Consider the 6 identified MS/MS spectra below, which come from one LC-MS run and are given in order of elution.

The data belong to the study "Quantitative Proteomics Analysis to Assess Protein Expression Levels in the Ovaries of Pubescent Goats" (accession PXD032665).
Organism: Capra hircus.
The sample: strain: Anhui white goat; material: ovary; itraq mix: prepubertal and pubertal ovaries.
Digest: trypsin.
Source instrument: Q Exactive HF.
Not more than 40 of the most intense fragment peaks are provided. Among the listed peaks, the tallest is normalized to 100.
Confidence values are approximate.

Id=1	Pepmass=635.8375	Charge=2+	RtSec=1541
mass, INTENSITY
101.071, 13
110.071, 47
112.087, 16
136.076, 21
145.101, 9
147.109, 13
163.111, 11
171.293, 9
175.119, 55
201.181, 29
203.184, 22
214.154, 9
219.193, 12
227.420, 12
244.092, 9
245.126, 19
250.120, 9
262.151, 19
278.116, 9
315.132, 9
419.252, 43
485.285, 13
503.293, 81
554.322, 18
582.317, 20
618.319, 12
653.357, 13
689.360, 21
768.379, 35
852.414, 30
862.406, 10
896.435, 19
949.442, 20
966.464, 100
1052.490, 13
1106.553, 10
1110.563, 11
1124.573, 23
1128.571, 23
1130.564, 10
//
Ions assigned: 175.119 is y1 | 262.151 is y2 | 503.293 is y4 | 618.319 is y5 | 689.360 is y6 | 852.414 is y7 | 419.252 is b1 | 582.317 is b2 | 653.357 is b3 | 768.379 is b4 | 896.435 is b5 | 245.126 is y2-NH3 | 485.285 is y4-H2O | 554.322 is a2 | 244.092 is int(DQ) | 101.071 is imm Q | 112.087 is imm R-NH3 | 136.076 is imm Y
Candidate peptides: {"[iTRAQ8plex]-NYADQISR": "almost certain"}
Elemental formula: C47[13C]7H87N16[15N]O18
Precursor mass error: -1.2 ppm
Bonds covered: 7 of 7
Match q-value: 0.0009

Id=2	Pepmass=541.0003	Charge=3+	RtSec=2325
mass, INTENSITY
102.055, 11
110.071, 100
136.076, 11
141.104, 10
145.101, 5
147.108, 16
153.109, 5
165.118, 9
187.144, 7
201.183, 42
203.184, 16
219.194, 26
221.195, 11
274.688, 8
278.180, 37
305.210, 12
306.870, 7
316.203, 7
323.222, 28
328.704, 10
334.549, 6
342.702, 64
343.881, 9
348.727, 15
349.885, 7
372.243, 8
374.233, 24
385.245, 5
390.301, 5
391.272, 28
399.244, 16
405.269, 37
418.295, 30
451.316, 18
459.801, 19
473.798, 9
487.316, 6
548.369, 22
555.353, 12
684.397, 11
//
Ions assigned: 451.316 is y1 | 548.369 is y2 | 274.688 is y2 2+ | 418.295 is b1 | 555.353 is b2 | 278.180 is b2 2+ | 684.397 is b3 | 342.702 is b3 2+ | 399.244 is b4 2+ | 390.301 is a1 | 102.055 is imm E | 110.071 is imm H | 136.076 is imm Y | 305.210 is intact tag
Candidate peptides: {"[iTRAQ8plex]-IHELYLPK[iTRAQ8plex]": "almost certain"}
Elemental formula: C63[13C]14H125N17[15N]2O18
Precursor mass error: -4.3 ppm
Bonds covered: 6 of 7
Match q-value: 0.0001

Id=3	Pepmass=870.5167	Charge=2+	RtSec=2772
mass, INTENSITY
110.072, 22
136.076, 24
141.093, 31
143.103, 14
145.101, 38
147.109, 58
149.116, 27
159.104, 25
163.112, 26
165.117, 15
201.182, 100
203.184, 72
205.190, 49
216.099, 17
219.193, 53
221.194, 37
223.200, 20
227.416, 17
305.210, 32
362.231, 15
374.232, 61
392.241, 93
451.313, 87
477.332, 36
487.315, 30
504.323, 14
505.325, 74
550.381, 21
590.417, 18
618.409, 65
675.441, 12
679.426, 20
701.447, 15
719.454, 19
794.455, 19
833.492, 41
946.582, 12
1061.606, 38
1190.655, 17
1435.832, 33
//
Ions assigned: 451.313 is y1 | 550.381 is y2 | 679.426 is y3 | 794.455 is y4 | 392.241 is b1 | 505.325 is b2 | 618.409 is b3 | 719.454 is b4 | 833.492 is b5 | 946.582 is b6 | 1061.606 is b7 | 1190.655 is b8 | 487.315 is b2-H2O | 701.447 is b4-H2O | 477.332 is a2 | 590.417 is a3 | 305.210 is intact tag
Candidate peptides: {"[iTRAQ8plex]-SLLTNLDEVK[iTRAQ8plex]": "almost certain"}
Elemental formula: C63[13C]14H134N18[15N]2O24
Precursor mass error: -5.8 ppm
Bonds covered: 9 of 9
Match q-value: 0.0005

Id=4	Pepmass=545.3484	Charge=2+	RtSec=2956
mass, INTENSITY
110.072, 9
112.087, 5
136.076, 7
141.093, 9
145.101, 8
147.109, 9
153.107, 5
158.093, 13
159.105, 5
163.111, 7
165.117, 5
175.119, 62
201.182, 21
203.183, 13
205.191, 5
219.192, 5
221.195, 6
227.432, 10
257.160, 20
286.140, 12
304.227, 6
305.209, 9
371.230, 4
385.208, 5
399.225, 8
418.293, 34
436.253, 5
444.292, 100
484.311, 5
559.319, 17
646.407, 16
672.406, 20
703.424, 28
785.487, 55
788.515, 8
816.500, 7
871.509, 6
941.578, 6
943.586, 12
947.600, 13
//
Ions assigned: 175.119 is y1 | 444.292 is y4 | 559.319 is y5 | 672.406 is y6 | 418.293 is b1 | 646.407 is b3 | 703.424 is b4 | 816.500 is b5 | 158.093 is y1-NH3 | 257.160 is y2-NH3 | 788.515 is a5 | 286.140 is int(LDG) | 385.208 is int(DGLV) | 399.225 is int(LDGL) | 112.087 is imm R-NH3
Candidate peptides: {"[iTRAQ8plex]-LLDGLVR": "almost certain"}
Elemental formula: C42[13C]7H88N13[15N]O13
Precursor mass error: -3.5 ppm
Bonds covered: 6 of 6
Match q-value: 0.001

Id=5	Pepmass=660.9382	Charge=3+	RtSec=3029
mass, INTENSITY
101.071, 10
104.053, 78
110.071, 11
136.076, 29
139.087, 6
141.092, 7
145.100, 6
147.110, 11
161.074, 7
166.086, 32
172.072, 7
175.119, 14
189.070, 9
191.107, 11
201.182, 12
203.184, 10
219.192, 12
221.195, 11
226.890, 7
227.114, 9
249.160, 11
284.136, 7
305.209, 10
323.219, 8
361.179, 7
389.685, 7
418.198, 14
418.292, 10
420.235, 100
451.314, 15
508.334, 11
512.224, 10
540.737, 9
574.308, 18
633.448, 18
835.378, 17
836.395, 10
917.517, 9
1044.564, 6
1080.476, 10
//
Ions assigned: 166.086 is y1 | 420.235 is b1 | 574.308 is b3 | 835.378 is b6 | 1080.476 is b9 | 172.072 is int(GGG) | 104.053 is imm M | 305.209 is intact tag
Candidate peptides: {"[iTRAQ8plex]-DPGM[Oxidation]GGMGGMGGGMGGGMF": "highly likely"}
Elemental formula: C72[13C]7H125N22[15N]O26S5
Precursor mass error: -2.4 ppm
Bonds covered: 5 of 18
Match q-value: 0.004

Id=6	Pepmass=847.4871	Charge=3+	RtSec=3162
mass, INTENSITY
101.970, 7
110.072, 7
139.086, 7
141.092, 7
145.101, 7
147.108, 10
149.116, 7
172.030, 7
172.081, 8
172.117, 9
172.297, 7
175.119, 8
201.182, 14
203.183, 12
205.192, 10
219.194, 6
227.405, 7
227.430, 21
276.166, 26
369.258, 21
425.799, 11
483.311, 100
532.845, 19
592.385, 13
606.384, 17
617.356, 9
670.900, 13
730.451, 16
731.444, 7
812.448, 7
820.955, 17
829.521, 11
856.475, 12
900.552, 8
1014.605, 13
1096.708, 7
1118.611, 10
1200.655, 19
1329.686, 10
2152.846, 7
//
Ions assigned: 175.119 is y1 | 276.166 is y2 | 617.356 is y5 | 730.451 is y6 | 829.521 is y7 | 900.552 is y8 | 1014.605 is y9 | 1200.655 is y11 | 1329.686 is y12 | 369.258 is b1 2+ | 425.799 is b2 2+ | 483.311 is b3 2+ | 532.845 is b4 2+ | 606.384 is b5 2+ | 670.900 is b6 2+ | 820.955 is b9 2+ | 856.475 is b10 2+ | 812.448 is b9-NH3 2+
Candidate peptides: {"[iTRAQ8plex]-K[iTRAQ8plex]LDVFEGENAVLLVETR": "almost certain"}
Elemental formula: C100[13C]14H190N28[15N]2O34
Precursor mass error: -3.0 ppm
Bonds covered: 13 of 16
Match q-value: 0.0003